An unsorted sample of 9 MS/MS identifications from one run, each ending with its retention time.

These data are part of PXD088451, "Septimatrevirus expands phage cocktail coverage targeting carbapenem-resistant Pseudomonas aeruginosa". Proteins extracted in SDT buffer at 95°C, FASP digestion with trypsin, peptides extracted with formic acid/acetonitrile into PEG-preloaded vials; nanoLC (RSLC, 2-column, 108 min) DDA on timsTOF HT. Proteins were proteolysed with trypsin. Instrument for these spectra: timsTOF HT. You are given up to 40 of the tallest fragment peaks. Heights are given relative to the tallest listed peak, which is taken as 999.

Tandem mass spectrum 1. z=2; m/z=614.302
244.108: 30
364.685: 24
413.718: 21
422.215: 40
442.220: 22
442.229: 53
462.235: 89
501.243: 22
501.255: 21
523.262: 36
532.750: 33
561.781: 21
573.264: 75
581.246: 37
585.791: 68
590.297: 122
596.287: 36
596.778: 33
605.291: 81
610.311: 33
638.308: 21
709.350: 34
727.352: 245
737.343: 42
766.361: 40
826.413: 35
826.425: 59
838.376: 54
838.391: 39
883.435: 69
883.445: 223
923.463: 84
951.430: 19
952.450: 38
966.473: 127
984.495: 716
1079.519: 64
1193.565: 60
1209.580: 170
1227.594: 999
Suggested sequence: GWTGVHQWEK
Certainty: secure
Peaks accounted for: b2 at 244.108; y6^2 at 413.718; int. GVHQ at 422.215; y7^2 at 442.229; y3 at 462.235; b5 at 501.243; y4-NH3 at 573.264; int. HQWE at 581.246; y9^2 at 585.791; y4 at 590.297; p-H2O^2 at 605.291; a6 at 610.311; b6 at 638.308; y5-H2O at 709.350; y5 at 727.352; b7 at 766.361; y6 at 826.425; y7 at 883.445; b8 at 952.450; y8-H2O at 966.473; y8 at 984.495; p at 1227.594
Recorded at 44.3 min

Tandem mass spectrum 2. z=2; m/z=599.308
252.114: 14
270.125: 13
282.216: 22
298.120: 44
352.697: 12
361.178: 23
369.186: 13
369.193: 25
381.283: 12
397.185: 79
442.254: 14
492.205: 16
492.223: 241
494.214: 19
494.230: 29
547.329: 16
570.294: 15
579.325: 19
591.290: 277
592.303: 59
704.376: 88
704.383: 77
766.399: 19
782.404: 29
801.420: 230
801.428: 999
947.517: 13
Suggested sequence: [Gln->pyro-Glu]-QWVPLVMEGR
Certainty: secure
Peaks accounted for: a2 at 270.125; b2 at 298.120; y6^2 at 352.697; y3 at 361.178; a3 at 369.193; b3 at 397.185; y4 at 492.223; int. PLVME at 570.294; y5 at 591.290; y6 at 704.376; y7 at 801.428
Recorded at 90.7 min

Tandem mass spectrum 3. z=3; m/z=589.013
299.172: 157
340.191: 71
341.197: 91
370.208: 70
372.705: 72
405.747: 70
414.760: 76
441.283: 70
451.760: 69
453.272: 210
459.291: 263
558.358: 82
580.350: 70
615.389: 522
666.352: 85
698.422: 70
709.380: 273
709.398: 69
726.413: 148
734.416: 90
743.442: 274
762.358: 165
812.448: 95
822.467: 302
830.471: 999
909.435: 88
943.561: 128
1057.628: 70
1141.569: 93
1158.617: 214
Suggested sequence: AINAPLELISQGVAQLK
Certainty: secure
Peaks accounted for: b3 at 299.172; b4 at 370.208; y4-H2O at 441.283; int. PLEL at 453.272; y4 at 459.291; y5 at 558.358; b6 at 580.350; y6 at 615.389; y13^2 at 698.422; b7 at 709.380; y7-NH3 at 726.413; y7 at 743.442; y8-H2O at 812.448; b8 at 822.467; y8 at 830.471; y9 at 943.561
Recorded at 94.9 min

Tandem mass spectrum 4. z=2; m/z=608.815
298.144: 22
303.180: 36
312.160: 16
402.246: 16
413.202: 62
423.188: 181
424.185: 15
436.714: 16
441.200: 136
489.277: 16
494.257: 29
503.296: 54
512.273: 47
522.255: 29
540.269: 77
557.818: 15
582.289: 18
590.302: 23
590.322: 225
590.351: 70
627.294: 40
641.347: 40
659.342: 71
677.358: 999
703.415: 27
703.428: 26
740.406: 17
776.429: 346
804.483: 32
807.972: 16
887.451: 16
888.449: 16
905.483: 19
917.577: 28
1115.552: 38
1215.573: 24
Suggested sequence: [Gln->pyro-Glu]-QLSEVSSTVQR
Certainty: secure
Peaks accounted for: y2 at 303.180; b3 at 312.160; y3 at 402.246; b4-H2O at 423.188; b4 at 441.200; y4 at 503.296; a5 at 512.273; b5-H2O at 522.255; b5 at 540.269; y5 at 590.322; b6 at 627.294; y6-H2O at 659.342; y6 at 677.358; y7 at 776.429; y8-H2O at 887.451; y8-NH3 at 888.449; y8 at 905.483
Recorded at 54.0 min

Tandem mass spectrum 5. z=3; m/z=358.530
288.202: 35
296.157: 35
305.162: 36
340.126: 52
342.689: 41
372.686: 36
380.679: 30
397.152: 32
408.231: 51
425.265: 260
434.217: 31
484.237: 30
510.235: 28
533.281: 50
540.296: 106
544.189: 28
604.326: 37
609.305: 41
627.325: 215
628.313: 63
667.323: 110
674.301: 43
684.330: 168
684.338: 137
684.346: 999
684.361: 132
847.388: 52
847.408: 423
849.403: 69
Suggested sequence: LIYGSDHLR
Certainty: secure
Peaks accounted for: y2 at 288.202; y5-H2O^2 at 305.162; int. SDH at 340.126; int. GSDH at 397.152; y3 at 425.265; y4 at 540.296; y5-H2O at 609.305; y5 at 627.325; y6-NH3 at 667.323; y6 at 684.346; y7 at 847.408
Recorded at 40.4 min

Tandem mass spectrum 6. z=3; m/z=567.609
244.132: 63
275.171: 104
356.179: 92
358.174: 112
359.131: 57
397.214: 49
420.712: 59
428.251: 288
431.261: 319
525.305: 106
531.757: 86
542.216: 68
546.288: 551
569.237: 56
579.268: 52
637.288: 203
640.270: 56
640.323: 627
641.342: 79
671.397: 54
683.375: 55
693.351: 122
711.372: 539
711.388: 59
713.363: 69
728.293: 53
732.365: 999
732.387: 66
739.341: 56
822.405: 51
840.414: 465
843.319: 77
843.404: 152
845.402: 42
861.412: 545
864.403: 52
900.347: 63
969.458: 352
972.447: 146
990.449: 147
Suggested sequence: KDALPDAEEWDGVAGK
Certainty: secure
Peaks accounted for: b2 at 244.132; y3 at 275.171; y7-NH3^2 at 358.174; b8^2 at 420.712; b4 at 428.251; y5 at 431.261; b5 at 525.305; y6 at 546.288; y12^2 at 637.288; b6 at 640.323; a7 at 683.375; b7-H2O at 693.351; b7 at 711.372; int. PDAEEW at 728.293; y7 at 732.365; b8-H2O at 822.405; b8 at 840.414; y8-H2O at 843.404; y8 at 861.412; b9 at 969.458; y9-H2O at 972.447; y9 at 990.449
Recorded at 55.9 min

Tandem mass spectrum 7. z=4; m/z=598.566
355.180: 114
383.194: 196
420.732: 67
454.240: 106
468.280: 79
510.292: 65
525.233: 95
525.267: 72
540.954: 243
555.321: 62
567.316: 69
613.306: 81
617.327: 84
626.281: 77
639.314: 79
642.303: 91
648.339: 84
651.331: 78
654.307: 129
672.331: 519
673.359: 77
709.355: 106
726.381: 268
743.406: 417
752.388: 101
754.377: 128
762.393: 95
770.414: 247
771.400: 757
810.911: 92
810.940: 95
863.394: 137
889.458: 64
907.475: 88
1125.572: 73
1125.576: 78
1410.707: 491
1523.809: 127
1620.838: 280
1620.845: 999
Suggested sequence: KKDENGVPLDGIAFHPYYTVK
Certainty: secure
Peaks accounted for: int. PLDG at 383.194; y7^2 at 454.240; y4 at 510.292; int. PYYT at 525.233; y14^3 at 540.954; int. PLDGIA at 567.316; y11^2 at 648.339; b6 at 672.331; y5 at 673.359; a7 at 743.406; y6-H2O at 752.388; b7-NH3 at 754.377; y13^2 at 762.393; y6 at 770.414; b7 at 771.400; y14^2 at 810.911; y7-H2O at 889.458; y7 at 907.475; y9 at 1125.572; y12 at 1410.707; y13 at 1523.809; y14 at 1620.845
Recorded at 65.7 min

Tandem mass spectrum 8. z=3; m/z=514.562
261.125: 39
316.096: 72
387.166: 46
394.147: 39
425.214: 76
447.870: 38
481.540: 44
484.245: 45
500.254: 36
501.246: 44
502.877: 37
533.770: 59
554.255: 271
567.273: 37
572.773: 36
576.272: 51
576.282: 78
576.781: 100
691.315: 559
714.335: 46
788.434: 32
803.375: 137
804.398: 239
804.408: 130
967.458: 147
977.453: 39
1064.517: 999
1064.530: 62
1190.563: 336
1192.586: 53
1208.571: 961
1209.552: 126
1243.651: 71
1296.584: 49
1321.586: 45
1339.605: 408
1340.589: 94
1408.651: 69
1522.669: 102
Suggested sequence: DSMGSPYIHESYR
Certainty: secure
Peaks accounted for: int. PY at 261.125; b3-H2O at 316.096; y3 at 425.214; y4 at 554.255; y9-H2O^2 at 567.273; y9^2 at 576.282; y9^2 iso1 at 576.781; y5 at 691.315; y6 at 804.398; y7 at 967.458; y8 at 1064.517; y10-H2O at 1190.563; y10 at 1208.571; y11-H2O at 1321.586; y11 at 1339.605
Recorded at 45.4 min

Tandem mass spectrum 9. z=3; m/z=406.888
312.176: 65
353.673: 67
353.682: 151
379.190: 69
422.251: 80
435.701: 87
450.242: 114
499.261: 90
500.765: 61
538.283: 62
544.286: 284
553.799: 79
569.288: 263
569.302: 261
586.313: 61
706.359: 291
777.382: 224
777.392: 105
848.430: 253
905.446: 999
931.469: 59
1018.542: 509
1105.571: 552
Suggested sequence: LSLGAAHAWHR
Certainty: secure
Peaks accounted for: y2 at 312.176; y5^2 at 353.682; y10-H2O^2 at 544.286; y4 at 569.288; y5 at 706.359; y6 at 777.392; y7 at 848.430; y8 at 905.446; y9 at 1018.542; y10 at 1105.571
Recorded at 43.9 min